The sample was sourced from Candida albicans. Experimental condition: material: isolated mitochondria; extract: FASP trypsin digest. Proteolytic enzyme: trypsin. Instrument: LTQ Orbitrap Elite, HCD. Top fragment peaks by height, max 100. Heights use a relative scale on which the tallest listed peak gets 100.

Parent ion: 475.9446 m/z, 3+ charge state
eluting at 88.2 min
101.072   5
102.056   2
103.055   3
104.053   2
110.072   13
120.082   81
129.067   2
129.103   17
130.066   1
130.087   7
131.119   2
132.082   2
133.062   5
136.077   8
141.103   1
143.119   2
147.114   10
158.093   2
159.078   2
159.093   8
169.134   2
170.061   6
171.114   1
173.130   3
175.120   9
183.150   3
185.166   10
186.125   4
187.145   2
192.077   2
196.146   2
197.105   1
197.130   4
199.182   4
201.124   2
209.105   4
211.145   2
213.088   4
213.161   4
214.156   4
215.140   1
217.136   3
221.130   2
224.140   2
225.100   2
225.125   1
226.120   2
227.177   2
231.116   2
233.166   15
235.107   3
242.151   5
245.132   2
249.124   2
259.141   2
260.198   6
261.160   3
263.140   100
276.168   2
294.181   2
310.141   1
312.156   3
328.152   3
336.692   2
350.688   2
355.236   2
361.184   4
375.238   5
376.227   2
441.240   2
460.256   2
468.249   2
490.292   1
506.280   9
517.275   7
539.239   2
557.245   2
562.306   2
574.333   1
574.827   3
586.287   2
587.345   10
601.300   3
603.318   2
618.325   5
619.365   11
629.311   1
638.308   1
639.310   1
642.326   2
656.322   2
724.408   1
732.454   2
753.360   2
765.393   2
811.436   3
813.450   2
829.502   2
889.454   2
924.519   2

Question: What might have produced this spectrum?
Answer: {"FLQLLSHPTELK": "near certain"}

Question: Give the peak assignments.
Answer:
147.114,y1
260.198,y2
490.292,y4
587.345,y5
724.408,y6
811.436,y7
924.519,y8
261.160,b2
129.103,y1-H2O
130.087,y1-NH3
574.333,y10-H2O²⁺
574.827,y10-NH3²⁺
460.256,b8-NH3²⁺
233.166,a2
310.141,PTE-H2O internal
328.152,PTE internal
355.236,LQL internal
441.240,PTEL internal
101.072,imm. Q
102.056,imm. E
110.072,imm. H
120.082,imm. F

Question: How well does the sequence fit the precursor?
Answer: The error is +6.5 ppm, given a calculated m/z of 475.9415.

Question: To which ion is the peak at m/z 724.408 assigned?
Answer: The identity of the m/z 724.408 peak is y6: the last 6 residues (HPTELK), charge 1+.